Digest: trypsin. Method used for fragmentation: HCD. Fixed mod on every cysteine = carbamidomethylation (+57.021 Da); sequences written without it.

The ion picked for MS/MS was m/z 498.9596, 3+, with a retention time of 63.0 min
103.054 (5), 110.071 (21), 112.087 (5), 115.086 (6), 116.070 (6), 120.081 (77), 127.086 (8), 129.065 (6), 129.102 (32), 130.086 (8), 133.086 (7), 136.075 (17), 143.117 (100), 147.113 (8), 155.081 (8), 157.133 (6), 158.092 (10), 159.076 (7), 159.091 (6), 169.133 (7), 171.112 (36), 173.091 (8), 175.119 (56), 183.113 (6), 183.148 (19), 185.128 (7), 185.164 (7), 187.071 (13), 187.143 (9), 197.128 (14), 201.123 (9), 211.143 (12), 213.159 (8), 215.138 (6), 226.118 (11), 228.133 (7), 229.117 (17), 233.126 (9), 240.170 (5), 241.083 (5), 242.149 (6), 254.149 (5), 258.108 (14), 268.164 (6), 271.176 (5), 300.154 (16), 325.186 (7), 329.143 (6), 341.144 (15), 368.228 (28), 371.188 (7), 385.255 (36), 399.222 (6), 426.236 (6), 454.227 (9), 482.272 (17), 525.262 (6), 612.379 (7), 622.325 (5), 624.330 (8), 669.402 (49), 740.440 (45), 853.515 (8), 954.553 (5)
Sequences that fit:
- AVLDAATIAGLNPLR: firm
Mods: none
Precursor mass error: +0.3 ppm
Explained intensity: 66%
Backbone bonds with an ion: 8 of 14
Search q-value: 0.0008
Stretches of unproven order: A1-V2, L3-D4, A5-T7, L11-N12, P13-L14
What each peak is:
112.087	imm. R-NH3
129.065	internal-AG
143.117	a2
155.081	internal-AT-H2O
157.133	internal-IA-CO
158.092	y1-NH3
159.076	internal-DA-CO
171.112	b2
173.091	internal-AT
175.119	y1
183.148	internal-PL-CO
185.128	internal-IA
185.164	internal-VL-CO
187.071	internal-DA
187.143	internal-TI-CO
197.128	internal-TI-H2O
201.123	internal-LD-CO
211.143	internal-PL
213.159	internal-VL
215.138	internal-TI
228.133	internal-LN
229.117	internal-LD
242.149	internal-IAG
258.108	internal-DAA
271.176	y2-NH3
300.154	internal-LDA
325.186	internal-LNP
368.228	y3-NH3
385.255	y3
399.222	b4
482.272	y4-NH3
612.379	y5
624.330	b7-H2O
669.402	y6
740.440	y7
853.515	y8